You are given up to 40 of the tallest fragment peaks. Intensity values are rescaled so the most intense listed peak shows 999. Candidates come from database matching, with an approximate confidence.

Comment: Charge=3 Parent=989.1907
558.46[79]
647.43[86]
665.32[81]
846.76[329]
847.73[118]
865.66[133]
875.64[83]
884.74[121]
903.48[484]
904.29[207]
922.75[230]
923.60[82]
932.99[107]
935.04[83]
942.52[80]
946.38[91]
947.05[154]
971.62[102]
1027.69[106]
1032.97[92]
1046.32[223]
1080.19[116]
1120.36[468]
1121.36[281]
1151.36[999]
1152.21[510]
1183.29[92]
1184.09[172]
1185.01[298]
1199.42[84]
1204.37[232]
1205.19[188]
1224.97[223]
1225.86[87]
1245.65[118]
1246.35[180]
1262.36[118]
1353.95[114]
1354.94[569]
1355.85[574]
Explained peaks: 935.04 is y18^2+; 1027.69 is y20^2+ +NA; 1120.36 is y22^2+ +GQ; 1184.09 is y23^2+ +K; 846.76 is y25^3+ +GL; 922.75 is y27^3+ +ID; 1353.95 is b27^2+
Best candidate: AEIDGLKGQNAALEAAIADAEQRGELAIK
Confidence: uncertain
Measured neutral mass: 2964.550 Da

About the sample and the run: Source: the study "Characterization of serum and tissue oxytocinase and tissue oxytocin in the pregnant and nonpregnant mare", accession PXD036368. The sample was prepared from Equus caballus. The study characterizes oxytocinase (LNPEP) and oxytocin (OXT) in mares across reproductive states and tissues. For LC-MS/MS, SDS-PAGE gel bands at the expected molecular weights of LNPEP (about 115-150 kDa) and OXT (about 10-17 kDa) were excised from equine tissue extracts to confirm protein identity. The peptides result from digestion with trypsin. The experiment used Orbitrap Fusion as its mass spectrometer. Low-resolution MS/MS; allow 0.5 m/z on fragment masses.